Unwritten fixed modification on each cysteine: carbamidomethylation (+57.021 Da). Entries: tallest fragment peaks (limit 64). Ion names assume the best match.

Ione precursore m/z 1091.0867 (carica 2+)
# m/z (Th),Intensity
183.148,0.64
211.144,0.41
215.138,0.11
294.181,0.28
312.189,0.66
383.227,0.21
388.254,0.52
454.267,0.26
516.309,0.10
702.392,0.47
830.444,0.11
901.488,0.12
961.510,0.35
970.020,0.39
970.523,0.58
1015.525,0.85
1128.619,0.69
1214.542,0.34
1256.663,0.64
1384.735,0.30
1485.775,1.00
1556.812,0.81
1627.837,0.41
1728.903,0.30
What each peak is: 388.254 (y4); 516.309 (y5 +Q); 702.392 (y6 +W); 830.444 (y7 +Q); 901.488 (y8 +A); 1015.525 (y9 +N); 1128.619 (y10 +L); 1256.663 (y11 +Q); 1384.735 (y12 +Q); 1485.775 (y13 +T); 1556.812 (y14 +A); 1627.837 (y15 +A); 1728.903 (y16 +T); 970.020 (y18++ +PI); 961.510 (y18-NH3++); 215.138 (a2); 312.189 (a3); 183.148 (int IP-CO); 211.144 (int IP); 383.227 (int PITA); 454.267 (int PITAA); 970.523 (y18++ M+1)
Top candidate: EIPITAATQQLNAQWQGALK, 99%
Formula: C97H157N27O30
Calculated monoisotopic mass: 2180.1590 Da
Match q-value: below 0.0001
From protein: Cytochrome C (PP_1659, Q88MB5)
Measured neutral mass: 2180.159 Da
Order not fixed by the main ion series: E1-I2, P3-I4, G17-K20

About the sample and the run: Sample organism: Pseudomonas putida KT2440. Sample conditions: strain: PaW85 (KT2440 isogenic); material: whole cells; genotype: rluA deletion; medium: M9 glucose + casamino acids; time: mid-log phase. The protease here was trypsin. The spectra were recorded on LTQ Orbitrap XL.